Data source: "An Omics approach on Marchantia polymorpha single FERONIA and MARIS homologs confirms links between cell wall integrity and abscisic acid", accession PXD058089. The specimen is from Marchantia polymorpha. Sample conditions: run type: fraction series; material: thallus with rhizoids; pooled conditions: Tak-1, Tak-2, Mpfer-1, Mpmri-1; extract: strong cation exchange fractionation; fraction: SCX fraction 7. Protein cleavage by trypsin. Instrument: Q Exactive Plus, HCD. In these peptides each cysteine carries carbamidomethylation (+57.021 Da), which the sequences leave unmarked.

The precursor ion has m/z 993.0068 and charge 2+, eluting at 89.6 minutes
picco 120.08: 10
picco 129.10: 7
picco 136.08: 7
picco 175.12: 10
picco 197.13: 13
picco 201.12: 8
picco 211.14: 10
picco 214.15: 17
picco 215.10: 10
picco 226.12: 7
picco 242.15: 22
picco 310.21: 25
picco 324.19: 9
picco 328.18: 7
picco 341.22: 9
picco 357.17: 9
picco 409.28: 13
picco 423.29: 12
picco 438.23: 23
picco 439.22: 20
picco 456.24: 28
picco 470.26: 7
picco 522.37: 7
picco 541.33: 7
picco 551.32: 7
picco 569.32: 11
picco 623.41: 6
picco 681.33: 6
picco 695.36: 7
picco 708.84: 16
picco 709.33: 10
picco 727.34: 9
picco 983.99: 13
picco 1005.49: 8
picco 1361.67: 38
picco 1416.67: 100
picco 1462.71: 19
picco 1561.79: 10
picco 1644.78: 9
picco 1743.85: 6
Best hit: QLVDIPGQEYFSYLGQK
Assignment confidence: 90%
Modifications: none
Formula: C92H137N21O28
Calculated monoisotopic mass: 1983.9942 Da
Precursor error: +2.4 ppm
Explained intensity: 63%
Backbone bonds with an ion: 6 of 16
Ion assignments: 120.08 [immonium F]; 129.10 [y1-H2O+]; 136.08 [immonium Y]; 211.14 [IP internal]; 214.15 [a2+]; 215.10 [VD internal]; 242.15 [b2+]; 324.19 [b3-NH3+]; 328.18 [LVD internal]; 341.22 [b3+]; 438.23 [b4-H2O+]; 439.22 [b4-NH3+]; 456.24 [b4+]; 541.33 [a5+]; 551.32 [b5-H2O+]; 569.32 [b5+]; 695.36 [y6+]; 708.84 [y12++]; 983.99 [precursor-H2O++]; 1005.49 [y8+]; 1416.67 [y12+]; 1644.78 [y14+]; 1743.85 [y15+]